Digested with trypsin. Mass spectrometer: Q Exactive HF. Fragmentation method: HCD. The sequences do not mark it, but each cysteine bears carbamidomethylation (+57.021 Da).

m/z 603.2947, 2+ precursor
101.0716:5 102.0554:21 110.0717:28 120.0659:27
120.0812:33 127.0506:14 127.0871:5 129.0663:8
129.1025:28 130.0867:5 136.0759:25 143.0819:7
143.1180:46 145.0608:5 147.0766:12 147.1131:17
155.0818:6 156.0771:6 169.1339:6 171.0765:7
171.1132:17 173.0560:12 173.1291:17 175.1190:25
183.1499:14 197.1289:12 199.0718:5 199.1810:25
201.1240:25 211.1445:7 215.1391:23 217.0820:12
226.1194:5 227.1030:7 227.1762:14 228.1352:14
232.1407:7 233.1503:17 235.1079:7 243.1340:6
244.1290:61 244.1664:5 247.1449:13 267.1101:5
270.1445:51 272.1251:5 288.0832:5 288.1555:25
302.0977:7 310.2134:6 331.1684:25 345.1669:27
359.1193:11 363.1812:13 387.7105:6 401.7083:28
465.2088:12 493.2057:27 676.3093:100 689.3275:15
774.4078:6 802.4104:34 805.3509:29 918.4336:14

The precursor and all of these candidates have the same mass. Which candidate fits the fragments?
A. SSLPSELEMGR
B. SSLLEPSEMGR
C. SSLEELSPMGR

Best fit: B
Ion types: b and y; matched: 5 for A, 7 for B and 5 for C.

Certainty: 99%
Ions assigned:
Imm-E: 102.0554
a2: 147.0766
y1: 175.1190
y2: 232.1407
b3-H2O: 270.1445
b3: 288.1555
y3: 363.1812
y6: 676.3093
y7: 805.3509
y8: 918.4336